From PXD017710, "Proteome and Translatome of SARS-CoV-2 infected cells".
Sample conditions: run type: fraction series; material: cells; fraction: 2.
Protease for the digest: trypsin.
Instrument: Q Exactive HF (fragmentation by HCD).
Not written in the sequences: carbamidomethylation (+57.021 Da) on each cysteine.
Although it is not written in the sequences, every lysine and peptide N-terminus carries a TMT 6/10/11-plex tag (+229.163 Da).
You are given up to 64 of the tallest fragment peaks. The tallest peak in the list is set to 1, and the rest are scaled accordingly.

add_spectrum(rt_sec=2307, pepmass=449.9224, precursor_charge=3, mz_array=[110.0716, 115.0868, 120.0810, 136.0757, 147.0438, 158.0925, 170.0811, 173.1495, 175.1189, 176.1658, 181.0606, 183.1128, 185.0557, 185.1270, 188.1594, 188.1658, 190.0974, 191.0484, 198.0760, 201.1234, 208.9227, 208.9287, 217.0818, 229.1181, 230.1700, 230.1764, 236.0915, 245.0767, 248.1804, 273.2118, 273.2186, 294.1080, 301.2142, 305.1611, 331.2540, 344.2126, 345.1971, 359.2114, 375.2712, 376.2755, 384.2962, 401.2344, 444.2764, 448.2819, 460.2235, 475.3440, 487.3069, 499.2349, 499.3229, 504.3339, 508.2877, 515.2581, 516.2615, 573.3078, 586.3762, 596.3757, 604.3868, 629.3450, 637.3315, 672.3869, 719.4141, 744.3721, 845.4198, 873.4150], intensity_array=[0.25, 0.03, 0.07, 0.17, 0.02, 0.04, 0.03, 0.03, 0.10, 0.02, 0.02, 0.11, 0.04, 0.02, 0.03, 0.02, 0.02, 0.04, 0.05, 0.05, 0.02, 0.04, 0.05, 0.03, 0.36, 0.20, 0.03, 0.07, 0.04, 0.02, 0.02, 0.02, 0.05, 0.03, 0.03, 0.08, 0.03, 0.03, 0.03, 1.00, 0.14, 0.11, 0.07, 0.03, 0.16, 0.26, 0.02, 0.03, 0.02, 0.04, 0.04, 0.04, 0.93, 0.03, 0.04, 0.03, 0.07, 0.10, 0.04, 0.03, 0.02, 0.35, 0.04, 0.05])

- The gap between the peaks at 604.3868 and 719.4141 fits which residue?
  The two peaks differ by 115.0273; this matches aspartate (D), residue mass 115.0269.

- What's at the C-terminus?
  K (lysine).

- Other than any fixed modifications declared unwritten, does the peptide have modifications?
  No modification to report.

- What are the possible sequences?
  NGDLDEVK
ID confidence: 0.99

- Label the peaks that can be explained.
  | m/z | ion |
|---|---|
| 376.28 | y1 |
| 516.26 | b3 |
| 230.17 | cleaved tag |
| 744.37 | b5 |
| 475.34 | y2 |
| 401.23 | b2 |
| 629.35 | b4 |
| 344.21 | b1 |
| 245.08 | internal-DE |
| 604.39 | y3 |
| 873.42 | b6 |
| 201.12 | internal-DL-CO |
| 217.08 | internal-DE-CO |
| 586.38 | y3-H2O |
| 845.42 | a6 |
| 499.23 | b3-NH3 |
| 229.12 | internal-DL |
| 719.41 | y4 |